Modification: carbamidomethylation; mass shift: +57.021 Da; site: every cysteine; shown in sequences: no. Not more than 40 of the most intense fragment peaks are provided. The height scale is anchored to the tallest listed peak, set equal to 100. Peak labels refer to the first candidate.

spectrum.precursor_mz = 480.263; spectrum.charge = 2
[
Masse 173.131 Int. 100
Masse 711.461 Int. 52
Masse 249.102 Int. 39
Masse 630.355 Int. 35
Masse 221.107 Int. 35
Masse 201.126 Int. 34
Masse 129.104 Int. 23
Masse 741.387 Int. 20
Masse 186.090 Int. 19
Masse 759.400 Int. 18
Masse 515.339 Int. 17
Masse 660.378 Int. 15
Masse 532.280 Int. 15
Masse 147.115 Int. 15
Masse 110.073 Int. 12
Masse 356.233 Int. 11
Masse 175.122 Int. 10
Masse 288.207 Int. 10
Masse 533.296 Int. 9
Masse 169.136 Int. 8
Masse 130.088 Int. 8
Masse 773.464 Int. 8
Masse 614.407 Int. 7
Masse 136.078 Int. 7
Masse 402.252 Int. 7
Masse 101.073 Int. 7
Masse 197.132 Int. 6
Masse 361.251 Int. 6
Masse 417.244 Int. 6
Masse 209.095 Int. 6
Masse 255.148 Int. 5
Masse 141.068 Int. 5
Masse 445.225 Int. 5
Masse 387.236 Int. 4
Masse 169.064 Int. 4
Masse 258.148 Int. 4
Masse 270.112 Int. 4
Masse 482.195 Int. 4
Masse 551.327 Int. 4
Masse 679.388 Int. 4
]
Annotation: 147.115: y1; 361.251: y3; 533.296: y5; 630.355: y6; 759.400: y7; 201.126: b2; 129.104: y1-H2O; 130.088: y1-NH3; 258.148: y5-H2O^2; 741.387: y7-H2O; 173.131: a2; 270.112: internal PGD
Proposed peptides:
1. TVEPGDTLK (99%)
Modifications: none | Formula: C41H70N10O16 | Theoretical neutral mass: 958.4971 Da | Share of listed intensity explained: 45% | Bonds covered: 5 of 8 | Organism: Carnobacterium divergens

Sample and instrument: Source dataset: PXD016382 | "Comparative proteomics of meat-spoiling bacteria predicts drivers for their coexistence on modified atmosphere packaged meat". Sample conditions: material: bacterial cells; medium: meat simulation medium; time: exponential growth phase. Proteolysis was carried out with trypsin. The fragmentation method was HCD, and the measurements were made on Q Exactive HF-X.